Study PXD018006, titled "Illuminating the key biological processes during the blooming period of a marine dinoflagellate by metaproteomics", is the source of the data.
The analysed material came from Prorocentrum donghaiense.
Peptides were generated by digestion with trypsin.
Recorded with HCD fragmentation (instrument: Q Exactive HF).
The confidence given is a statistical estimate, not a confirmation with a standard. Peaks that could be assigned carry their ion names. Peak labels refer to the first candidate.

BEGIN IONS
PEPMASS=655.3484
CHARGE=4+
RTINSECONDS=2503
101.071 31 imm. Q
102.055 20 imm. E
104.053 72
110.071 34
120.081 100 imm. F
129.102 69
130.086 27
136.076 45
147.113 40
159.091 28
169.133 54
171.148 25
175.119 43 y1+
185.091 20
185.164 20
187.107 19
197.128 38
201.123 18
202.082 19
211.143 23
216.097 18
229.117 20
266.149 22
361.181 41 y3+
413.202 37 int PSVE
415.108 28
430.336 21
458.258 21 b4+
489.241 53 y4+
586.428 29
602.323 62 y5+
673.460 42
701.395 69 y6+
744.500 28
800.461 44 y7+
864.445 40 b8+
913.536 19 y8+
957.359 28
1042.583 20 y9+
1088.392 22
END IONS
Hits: {"KTEVFSTAVDSQPSVEIVVLQGER": "90%"}
Modified residues: none
Backbone bonds with an ion: 10 of 23
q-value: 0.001
Precursor neutral mass: 2617.364 Da
Order taken from the database: K1-V4, F5-A8, V9-V15, G22-E23